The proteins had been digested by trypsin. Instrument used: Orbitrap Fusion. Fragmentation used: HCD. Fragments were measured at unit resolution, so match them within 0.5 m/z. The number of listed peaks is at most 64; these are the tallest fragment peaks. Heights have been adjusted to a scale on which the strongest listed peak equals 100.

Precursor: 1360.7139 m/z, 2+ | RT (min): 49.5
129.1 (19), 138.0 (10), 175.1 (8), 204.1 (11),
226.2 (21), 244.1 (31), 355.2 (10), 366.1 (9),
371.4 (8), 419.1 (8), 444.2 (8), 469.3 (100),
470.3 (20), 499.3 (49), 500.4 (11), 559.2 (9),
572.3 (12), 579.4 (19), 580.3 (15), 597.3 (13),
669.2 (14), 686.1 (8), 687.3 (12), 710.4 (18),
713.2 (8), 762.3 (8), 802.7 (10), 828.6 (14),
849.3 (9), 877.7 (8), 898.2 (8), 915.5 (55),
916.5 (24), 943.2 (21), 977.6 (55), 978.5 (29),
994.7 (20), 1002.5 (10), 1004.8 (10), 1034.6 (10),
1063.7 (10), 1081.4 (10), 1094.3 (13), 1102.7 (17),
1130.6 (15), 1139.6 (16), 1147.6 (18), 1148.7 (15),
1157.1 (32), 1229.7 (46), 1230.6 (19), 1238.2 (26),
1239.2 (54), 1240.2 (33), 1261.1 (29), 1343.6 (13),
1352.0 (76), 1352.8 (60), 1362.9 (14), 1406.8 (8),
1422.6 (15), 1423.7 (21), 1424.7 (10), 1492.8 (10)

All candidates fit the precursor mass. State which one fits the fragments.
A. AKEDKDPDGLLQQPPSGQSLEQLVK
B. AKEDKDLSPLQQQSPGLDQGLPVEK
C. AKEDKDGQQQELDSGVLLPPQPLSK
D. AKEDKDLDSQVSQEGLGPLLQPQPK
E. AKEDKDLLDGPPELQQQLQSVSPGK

D
Count the b and y ions that match: 5 for A, 5 for B, 8 for C, 15 for D and 6 for E.

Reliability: 99%
Annotated peaks:
y4+: 469.3
p-H2O++: 1352.0
b8+: 915.5
y9+: 977.6
b23++: 1239.2
b11+: 1229.7
y2+: 244.1
y23++: 1261.1
y9+ iso1: 978.5
b8+ iso1: 916.5
y2-H2O+: 226.2
y4+ iso1: 470.3
y1-H2O+: 129.1
y5-H2O+: 579.4
b11+ iso1: 1230.6
y6+: 710.4
y11+: 1147.6
b10+: 1130.6
y11+ iso1: 1148.7
y5+: 597.3
b6+: 687.3
b5+: 572.3
y3-NH3+: 355.2
b9+: 1002.5
b8-NH3+: 898.2
b4+: 444.2